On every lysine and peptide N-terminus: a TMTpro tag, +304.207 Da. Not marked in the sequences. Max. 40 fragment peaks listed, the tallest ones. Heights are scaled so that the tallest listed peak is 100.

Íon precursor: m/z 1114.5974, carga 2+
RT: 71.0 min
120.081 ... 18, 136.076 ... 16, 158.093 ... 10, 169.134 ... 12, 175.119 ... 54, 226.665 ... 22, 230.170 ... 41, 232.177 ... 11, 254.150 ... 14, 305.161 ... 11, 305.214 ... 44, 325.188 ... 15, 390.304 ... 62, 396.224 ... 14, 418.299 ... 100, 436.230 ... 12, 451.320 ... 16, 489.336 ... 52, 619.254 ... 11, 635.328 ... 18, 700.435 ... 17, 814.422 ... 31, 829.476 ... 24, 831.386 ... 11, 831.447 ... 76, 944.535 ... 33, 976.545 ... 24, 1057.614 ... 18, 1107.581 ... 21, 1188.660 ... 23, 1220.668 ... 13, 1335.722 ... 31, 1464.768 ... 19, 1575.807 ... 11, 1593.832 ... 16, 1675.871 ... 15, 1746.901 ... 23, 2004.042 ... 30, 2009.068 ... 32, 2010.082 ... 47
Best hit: LAM[Oxidation]QEFMILPVGAANFR (99%)
Modifications: oxidation on M3
Molecular formula: C95[13C]7H163N23[15N]2O26S2
Share of listed intensity explained: 75%
Cleavages seen: 11 of 16
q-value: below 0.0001
Fragment annotation: 120.081 -> imm(F), 158.093 -> y1-NH3, 175.119 -> y1, 254.150 -> internal PVG, 305.161 -> y2-NH3, 305.214 -> whole tag, 325.188 -> internal PVGA, 390.304 -> a1, 396.224 -> internal PVGAA, 418.299 -> b1, 436.230 -> y3, 489.336 -> b2, 635.328 -> y6, 700.435 -> b4-CH4SO, 814.422 -> y8-NH3, 829.476 -> b5-CH4SO, 831.447 -> y8, 944.535 -> y9, 976.545 -> b6-CH4SO, 1057.614 -> y10, 1107.581 -> b7-CH4SO, 1188.660 -> y11, 1220.668 -> b8-CH4SO, 1335.722 -> y12, 1464.768 -> y13, 1575.807 -> y14-NH3, 1675.871 -> y15-CH4SO, 1746.901 -> y16-CH4SO

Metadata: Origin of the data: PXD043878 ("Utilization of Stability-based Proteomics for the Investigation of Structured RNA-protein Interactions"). The sample material stems from Homo sapiens. The sample: strain: LNCaP; material: nuclear lysate. Proteins were cut into peptides with trypsin. The fragmentation method was HCD, and the measurements were made on Orbitrap Exploris 480.